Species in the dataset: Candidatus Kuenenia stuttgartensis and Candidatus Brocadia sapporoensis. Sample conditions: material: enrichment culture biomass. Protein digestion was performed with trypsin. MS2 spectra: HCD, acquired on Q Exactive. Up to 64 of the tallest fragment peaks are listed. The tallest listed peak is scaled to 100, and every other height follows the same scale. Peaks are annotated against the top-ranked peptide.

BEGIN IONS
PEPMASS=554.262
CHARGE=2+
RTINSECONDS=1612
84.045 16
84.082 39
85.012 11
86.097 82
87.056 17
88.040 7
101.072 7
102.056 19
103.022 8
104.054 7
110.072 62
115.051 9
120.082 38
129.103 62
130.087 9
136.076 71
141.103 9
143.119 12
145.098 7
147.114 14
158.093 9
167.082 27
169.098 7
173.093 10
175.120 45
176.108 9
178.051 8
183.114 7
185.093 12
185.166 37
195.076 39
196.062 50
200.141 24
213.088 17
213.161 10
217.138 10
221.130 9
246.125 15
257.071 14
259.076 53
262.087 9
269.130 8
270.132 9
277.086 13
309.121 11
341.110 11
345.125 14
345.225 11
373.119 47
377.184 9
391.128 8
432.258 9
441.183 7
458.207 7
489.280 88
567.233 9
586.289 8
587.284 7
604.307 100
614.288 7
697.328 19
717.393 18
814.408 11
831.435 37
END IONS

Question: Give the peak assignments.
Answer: 84.045 E-H2O immonium | 86.097 L/I immonium | 87.056 N immonium | 88.040 D immonium | 102.056 a1 | 104.054 M immonium | 158.093 y1-NH3 | 175.120 y1 | 213.088 b2-CH4SO | 259.076 b2-H2O | 262.087 internal M[+15.9949]N | 277.086 b2 | 345.225 y3 | 373.119 b3-H2O | 391.128 b3 | 432.258 y4 | 489.280 y5 | 587.284 y6-NH3 | 604.307 y6 | 717.393 y7 | 814.408 y8-NH3 | 831.435 y8

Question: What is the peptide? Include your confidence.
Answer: EM[+15.9949]NIDGSGLR 99%

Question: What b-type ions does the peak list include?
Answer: b2 and b3.

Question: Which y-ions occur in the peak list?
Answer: y1, y3, y4, y5, y6, y7 and y8.

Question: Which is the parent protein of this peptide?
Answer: Hydrazine synthase subunit alpha (kuste2861, Q1Q0T2, Kuenenia stuttgartiensis), residues 134 to 143.

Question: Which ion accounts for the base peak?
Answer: m/z 604.307 is identified as y6, representing the last 6 residues (DGSGLR), charge 1+.